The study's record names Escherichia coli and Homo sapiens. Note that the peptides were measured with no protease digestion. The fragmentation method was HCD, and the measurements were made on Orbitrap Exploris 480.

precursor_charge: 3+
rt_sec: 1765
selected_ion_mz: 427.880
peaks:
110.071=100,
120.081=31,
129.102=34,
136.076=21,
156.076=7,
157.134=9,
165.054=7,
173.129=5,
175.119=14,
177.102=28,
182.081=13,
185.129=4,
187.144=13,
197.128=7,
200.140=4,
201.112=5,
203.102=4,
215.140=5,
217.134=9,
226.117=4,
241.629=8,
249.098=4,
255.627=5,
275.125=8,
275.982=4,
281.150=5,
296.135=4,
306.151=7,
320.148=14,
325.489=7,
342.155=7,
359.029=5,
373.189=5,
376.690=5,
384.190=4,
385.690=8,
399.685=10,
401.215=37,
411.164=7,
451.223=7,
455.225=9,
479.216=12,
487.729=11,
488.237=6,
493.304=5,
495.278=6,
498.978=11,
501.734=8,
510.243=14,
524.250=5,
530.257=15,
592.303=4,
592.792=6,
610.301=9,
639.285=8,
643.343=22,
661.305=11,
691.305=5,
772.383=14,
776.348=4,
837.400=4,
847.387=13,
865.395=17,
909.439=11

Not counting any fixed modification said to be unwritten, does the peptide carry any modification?
No, none to report.

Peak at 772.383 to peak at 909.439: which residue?
The gap equals 137.056 and corresponds to histidine (H), which has a residue mass of 137.059.

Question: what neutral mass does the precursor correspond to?
1280.618 Da, which is the difference m/z − 1.00728 multiplied by 3.

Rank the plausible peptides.
- PFQHELEPER (secure, 99%)

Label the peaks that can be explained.
* 110.071 = imm. H
* 401.215 = y3
* 120.081 = imm. F
* 643.343 = y5
* 530.257 = y4
* 175.119 = y1
* 772.383 = y6
* 510.243 = b4
* 320.148 = b5++
* 909.439 = y7
* 455.225 = y7++
* 217.134 = a2
* 639.285 = b5
* 592.792 = y9++
* 376.690 = b6++
* 201.112 = y3++
* 255.627 = b4++
* 373.189 = b3
* 384.190 = y3-NH3

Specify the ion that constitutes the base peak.
m/z 110.071 represents imm. H, namely the immonium ion of histidine.